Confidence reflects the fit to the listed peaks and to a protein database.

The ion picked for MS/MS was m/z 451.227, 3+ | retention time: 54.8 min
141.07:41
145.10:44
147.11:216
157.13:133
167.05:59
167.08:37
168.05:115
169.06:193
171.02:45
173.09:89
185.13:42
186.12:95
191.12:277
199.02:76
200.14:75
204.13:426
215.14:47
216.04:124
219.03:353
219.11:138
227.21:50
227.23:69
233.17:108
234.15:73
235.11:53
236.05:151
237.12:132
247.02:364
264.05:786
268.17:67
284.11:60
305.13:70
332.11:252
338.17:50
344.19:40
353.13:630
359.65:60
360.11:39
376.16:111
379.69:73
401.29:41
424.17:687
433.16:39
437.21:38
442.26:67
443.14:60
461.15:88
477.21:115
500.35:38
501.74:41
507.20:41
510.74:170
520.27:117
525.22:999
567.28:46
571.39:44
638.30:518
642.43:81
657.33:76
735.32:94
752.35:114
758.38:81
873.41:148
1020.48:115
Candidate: FALFDTHSQASK [99%]
Elemental formula: C61H90N16O19 | Share of listed intensity explained: 17% | Bonds covered: 8 of 11 | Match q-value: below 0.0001 | Measured neutral mass: 1350.659 Da | Stretches of unproven order: F1-A2, S8-A10
Assignments: y1 147.11, a2 191.12, b2 219.11, y2 234.15, y7^2 379.69, y8^2 437.21, y9-H2O^2 501.74, y9^2 510.74, y5 520.27, y10^2 567.28, y6 657.33, y7 758.38, y8 873.41, y9 1020.48

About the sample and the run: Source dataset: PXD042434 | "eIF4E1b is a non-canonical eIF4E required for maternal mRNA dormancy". Organism: Danio rerio. Anti-GFP agarose immunoprecipitation from oocyte or embryo lysates, on-bead tryptic digestion; nanoLC (PepMap C18, 120 min gradient) on Orbitrap Exploris 480 or Orbitrap Eclipse with FAIMS, data-dependent acquisition. Proteins were subjected to digestion with trypsin. Fragmentation was done with HCD.